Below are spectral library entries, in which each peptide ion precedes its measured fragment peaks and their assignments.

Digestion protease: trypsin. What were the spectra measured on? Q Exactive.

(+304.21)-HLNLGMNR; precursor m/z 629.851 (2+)
* (101.071, 1)
* (101.088, 2)
* (103.088, 1)
* (104.053, 5) imm. M
* (110.071, 42) imm. H
* (112.087, 6) imm. R-NH3
* (130.097, 2)
* (136.076, 3)
* (139.086, 11)
* (141.093, 7)
* (141.102, 6)
* (143.100, 23)
* (145.099, 7)
* (145.109, 18)
* (147.108, 11)
* (149.117, 8)
* (157.097, 3)
* (158.092, 7) y1-NH3
* (159.092, 2)
* (159.103, 4)
* (160.087, 2)
* (161.110, 11)
* (163.098, 2)
* (163.111, 7)
* (165.118, 3)
* (166.101, 8)
* (170.469, 2)
* (171.149, 2)
* (173.775, 2)
* (175.118, 32) y1
* (200.139, 2)
* (201.182, 43)
* (203.183, 17)
* (205.189, 13)
* (212.101, 2)
* (214.100, 3)
* (219.192, 21)
* (221.193, 7)
* (223.155, 3)
* (223.201, 3)
* (224.084, 3)
* (228.134, 6)
* (238.081, 2)
* (242.095, 3)
* (251.150, 6)
* (255.085, 2)
* (255.109, 6)
* (261.100, 2)
* (272.134, 12) y2-NH3
* (285.155, 6) internal NLG
* (289.162, 2) y2
* (305.208, 12)
* (323.217, 3)
* (335.200, 8)
* (337.168, 2)
* (347.181, 9)
* (365.191, 2)
* (413.267, 2)
* (414.272, 18) a1
* (420.202, 2) y3
* (420.253, 8) b5 2+
* (442.266, 36) b1
* (451.211, 2)
* (451.316, 7)
* (460.202, 2) y4-NH3
* (471.262, 2)
* (477.223, 9) y4
* (511.753, 6)
* (520.758, 6)
* (522.351, 2)
* (555.354, 2) b2
* (576.855, 13)
* (590.307, 9) y5
* (620.840, 3) parent-H2O 2+
* (621.335, 6) parent-NH3 2+
* (646.357, 2)
* (666.338, 2)
* (669.397, 2) b3
* (687.323, 6) y6-NH3
* (704.347, 23) y6
* (780.384, 2)
* (782.463, 3)
* (791.459, 2)
* (798.393, 2)
* (800.399, 2) y7-NH3
* (817.429, 36) y7
* (827.413, 10)
* (894.459, 3)
* (937.458, 11)
* (954.491, 100)
* (1038.518, 2)
* (1040.505, 10)
* (1097.561, 3)
* (1110.572, 3)
* (1112.594, 5)
* (1114.588, 13)
* (1116.589, 7)
Confidence: high, 99%

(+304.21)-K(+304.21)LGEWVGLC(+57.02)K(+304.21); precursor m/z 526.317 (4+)
* (102.055, 3) imm. E
* (104.053, 4)
* (110.071, 21)
* (129.102, 4)
* (130.065, 21)
* (130.087, 4)
* (132.080, 6)
* (133.043, 19) imm. C(cam)
* (136.075, 11)
* (139.086, 10)
* (141.093, 9)
* (141.102, 4)
* (143.101, 22)
* (143.117, 9)
* (145.100, 11)
* (145.109, 13)
* (147.109, 18)
* (149.116, 11)
* (153.108, 13)
* (157.097, 5)
* (159.091, 54) imm. W
* (159.103, 6)
* (161.110, 5)
* (163.098, 4)
* (163.111, 4)
* (166.101, 16)
* (172.124, 73)
* (175.119, 29)
* (188.110, 4)
* (201.182, 33)
* (203.183, 12)
* (205.190, 17)
* (215.120, 3)
* (219.192, 25)
* (221.194, 16)
* (223.200, 12)
* (254.191, 12)
* (259.093, 15)
* (261.100, 19)
* (297.170, 3)
* (305.208, 18) intact tag
* (306.176, 24) y2 2+
* (308.158, 3)
* (328.381, 4)
* (368.752, 4)
* (369.255, 25) b1 2+
* (376.248, 10)
* (404.276, 4)
* (418.294, 24)
* (421.254, 24)
* (425.797, 14) b2 2+
* (451.313, 51) y1
* (454.308, 12) b3 2+
* (475.316, 11)
* (504.829, 15)
* (517.354, 4)
* (518.327, 14)
* (518.829, 100) b4 2+
* (589.872, 4)
* (597.869, 36)
* (611.342, 38) y2
* (611.867, 44) b5 2+
* (612.358, 26)
* (613.353, 4)
* (632.382, 11)
* (635.344, 12)
* (661.401, 12) b6 2+
* (689.912, 27) b7 2+
* (732.445, 4)
* (748.430, 26)
* (781.445, 15) y4
* (796.655, 4)
* (890.537, 4)
* (908.537, 4)
Confidence: high, 99%

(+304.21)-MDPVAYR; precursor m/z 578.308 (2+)
* (100.076, 2)
* (101.071, 10)
* (103.088, 2)
* (104.053, 2) imm. M
* (110.071, 29)
* (112.087, 4) imm. R-NH3
* (129.066, 2)
* (129.102, 2)
* (136.075, 18) imm. Y
* (139.086, 8)
* (141.092, 7)
* (141.102, 12)
* (143.101, 15)
* (145.099, 8)
* (145.109, 8)
* (147.107, 15)
* (149.116, 7)
* (153.107, 3)
* (157.097, 8)
* (158.080, 7)
* (158.092, 8) y1-NH3
* (159.103, 7)
* (160.088, 4)
* (160.115, 2)
* (161.110, 9)
* (162.094, 10)
* (163.097, 13)
* (163.110, 4)
* (165.100, 2)
* (165.117, 11)
* (166.089, 2)
* (166.101, 31)
* (169.133, 8)
* (174.130, 7)
* (175.081, 2)
* (175.118, 45) y1
* (187.143, 10)
* (197.129, 7)
* (199.107, 29)
* (201.114, 27)
* (201.183, 34)
* (203.121, 10)
* (203.183, 12)
* (205.189, 15)
* (215.137, 3)
* (219.193, 26)
* (221.194, 4)
* (223.200, 7)
* (261.100, 13)
* (268.164, 4) internal PVA
* (270.144, 4)
* (272.151, 2)
* (304.225, 3)
* (305.208, 11) intact tag
* (321.155, 4) y2-NH3
* (323.220, 11)
* (328.758, 3)
* (338.181, 3) y2
* (376.503, 2)
* (392.194, 7) y3-NH3
* (404.276, 3)
* (408.254, 4) a1
* (409.217, 3) y3
* (419.253, 3)
* (436.248, 13) b1
* (451.316, 14)
* (461.301, 3)
* (490.287, 3)
* (538.345, 9)
* (544.281, 9)
* (547.312, 15)
* (551.275, 31) b2
* (588.311, 4) y5-NH3
* (605.339, 100) y5
* (642.370, 3)
* (648.328, 3) b3
* (716.361, 8)
* (720.361, 3) y6
* (813.454, 3)
* (815.433, 3)
* (851.406, 12)
* (884.502, 4)
* (943.490, 3)
* (955.535, 4)
* (1011.509, 3)
Confidence: fairly high, 95%

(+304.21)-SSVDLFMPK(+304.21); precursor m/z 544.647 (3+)
* (103.055, 9)
* (104.053, 27) imm. M
* (129.103, 2)
* (139.087, 2)
* (141.093, 5)
* (143.101, 10)
* (145.109, 7)
* (147.109, 3)
* (161.111, 2)
* (183.113, 2)
* (187.125, 2)
* (201.105, 5)
* (201.123, 2)
* (201.182, 14)
* (203.117, 2)
* (203.183, 6)
* (205.191, 3)
* (215.122, 3)
* (219.192, 16)
* (221.193, 6)
* (223.201, 3)
* (233.131, 2)
* (251.123, 2)
* (274.688, 43) y2 2+
* (284.178, 5)
* (305.210, 6) intact tag
* (328.104, 2)
* (374.231, 3)
* (392.240, 10) b1
* (451.317, 33) y1
* (461.259, 5) b2-H2O
* (479.277, 11) b2
* (547.368, 2)
* (548.367, 80) y2
* (550.352, 2) a3
* (578.342, 9) b3
* (679.404, 6) y3
* (692.368, 2)
* (693.368, 100) b4
* (778.460, 2) a5
* (805.444, 2)
* (806.318, 2)
* (806.454, 45) b5
* (925.519, 7) a6
* (953.518, 17) b6
Confidence: high, 99%